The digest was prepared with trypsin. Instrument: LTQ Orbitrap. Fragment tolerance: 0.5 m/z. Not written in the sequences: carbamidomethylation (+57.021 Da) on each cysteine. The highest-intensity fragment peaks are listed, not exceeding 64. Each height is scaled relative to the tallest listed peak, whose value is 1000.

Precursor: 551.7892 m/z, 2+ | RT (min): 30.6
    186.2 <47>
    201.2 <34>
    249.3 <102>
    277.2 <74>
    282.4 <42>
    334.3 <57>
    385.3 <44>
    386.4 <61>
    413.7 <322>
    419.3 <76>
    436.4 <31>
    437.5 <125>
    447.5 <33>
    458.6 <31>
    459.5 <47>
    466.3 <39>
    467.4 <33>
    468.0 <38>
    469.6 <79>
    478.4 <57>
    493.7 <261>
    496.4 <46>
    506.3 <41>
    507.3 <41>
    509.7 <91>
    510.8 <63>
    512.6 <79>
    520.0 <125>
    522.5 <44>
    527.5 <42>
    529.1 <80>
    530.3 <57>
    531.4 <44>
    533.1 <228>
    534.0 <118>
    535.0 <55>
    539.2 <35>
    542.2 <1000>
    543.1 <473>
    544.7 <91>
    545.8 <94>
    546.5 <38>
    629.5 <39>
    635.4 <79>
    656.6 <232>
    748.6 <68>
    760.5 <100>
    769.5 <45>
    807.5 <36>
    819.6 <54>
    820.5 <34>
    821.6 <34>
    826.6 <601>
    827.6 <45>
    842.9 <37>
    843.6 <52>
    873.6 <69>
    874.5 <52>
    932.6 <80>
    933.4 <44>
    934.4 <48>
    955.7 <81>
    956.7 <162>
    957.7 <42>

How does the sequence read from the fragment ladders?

The precursor appears at m/z 551.7892 with charge 2+; its neutral mass is 1101.564 Da.

y ladder, starting at 19.018 for water plus a proton, read from the C-terminus:
y? 496.4: +477.4 = a gap, left open
y? 656.6: +160.2 = C(+57.02)
y? 769.5: +112.9 = L/I
y? 826.6: +57.1 = G
y? 955.7: +129.1 = E
The whole peptide (MH+) lies 146.9 above the last y ion, matching F

b series read N-terminus first; origin at a proton (1.007):
b2 277.2: +276.2 = a gap that fits E + F, or E + M(+15.99), or L/I + Y (order open)
b3 334.3: +57.1 = G
b4 447.5: +113.2 = L/I
b? 843.6: +396.1 = a gap, left open
b? 956.7: +113.1 = L/I
MH+ - H2O - last b ion: 127.9 = K/Q

Given the precursor mass, the b ion at 843.6 and the y ion at 496.4 break bonds that are 236.4 apart: a gap that fits H + V (order open)

Together the steps give FEGLC[236.4]L(K/Q), with each open stretch written as its mass. L stands for leucine or isoleucine, which have the same mass.

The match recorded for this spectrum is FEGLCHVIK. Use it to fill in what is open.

The gap of 236.4 is HV, calculated 236.127.
Calculated mass 1101.564 Da; observed 1101.564 Da.

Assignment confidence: 99%
Annotated peaks: y(4) = 496.4 | y(5) = 656.6 | y(6) = 769.5 | y(7) = 826.6 | y(7)++ = 413.7 | y(8) = 955.7 | b(2) = 277.2 | b(3) = 334.3 | b(4) = 447.5 | b(7) = 843.6 | b(8) = 956.7 | a(2) = 249.3 | y(7) isotope = 827.6 | b(8) isotope = 957.7